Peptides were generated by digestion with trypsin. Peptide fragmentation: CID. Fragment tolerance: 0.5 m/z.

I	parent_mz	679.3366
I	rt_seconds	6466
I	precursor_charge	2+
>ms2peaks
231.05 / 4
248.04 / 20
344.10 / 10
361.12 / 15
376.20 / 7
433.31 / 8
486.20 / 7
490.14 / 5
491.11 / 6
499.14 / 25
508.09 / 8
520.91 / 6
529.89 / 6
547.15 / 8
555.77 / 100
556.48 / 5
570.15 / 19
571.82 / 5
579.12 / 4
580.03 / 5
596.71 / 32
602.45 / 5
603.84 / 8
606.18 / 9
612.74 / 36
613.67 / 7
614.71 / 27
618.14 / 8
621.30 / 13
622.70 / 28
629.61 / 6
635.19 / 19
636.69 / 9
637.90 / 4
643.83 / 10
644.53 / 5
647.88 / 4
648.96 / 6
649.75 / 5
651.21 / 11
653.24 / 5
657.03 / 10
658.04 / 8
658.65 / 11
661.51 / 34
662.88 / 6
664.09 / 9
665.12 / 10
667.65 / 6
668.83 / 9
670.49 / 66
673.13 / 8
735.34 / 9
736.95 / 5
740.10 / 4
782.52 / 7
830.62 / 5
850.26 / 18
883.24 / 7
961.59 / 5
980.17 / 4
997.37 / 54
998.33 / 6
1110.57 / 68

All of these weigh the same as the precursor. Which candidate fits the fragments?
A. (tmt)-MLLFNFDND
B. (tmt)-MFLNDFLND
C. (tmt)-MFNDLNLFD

Best fit: B
The matched b and y ions number 4 for A, 9 for B and 7 for C.

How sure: confident, 99%
Labelled peaks:
| m/z | ion |
|---|---|
| 231.05 | y2-NH3 |
| 248.04 | y2 |
| 344.10 | y3-NH3 |
| 361.12 | y3 or b1 |
| 491.11 | y4-NH3 |
| 508.09 | y4 or b2 |
| 606.18 | y5-NH3 |
| 621.30 | b3 |
| 670.49 | precursor-H2O^2 |
| 735.34 | b4 |
| 850.26 | y7 |
| 997.37 | y8 |
| 998.33 | y8 M+1 |
| 1110.57 | b7 |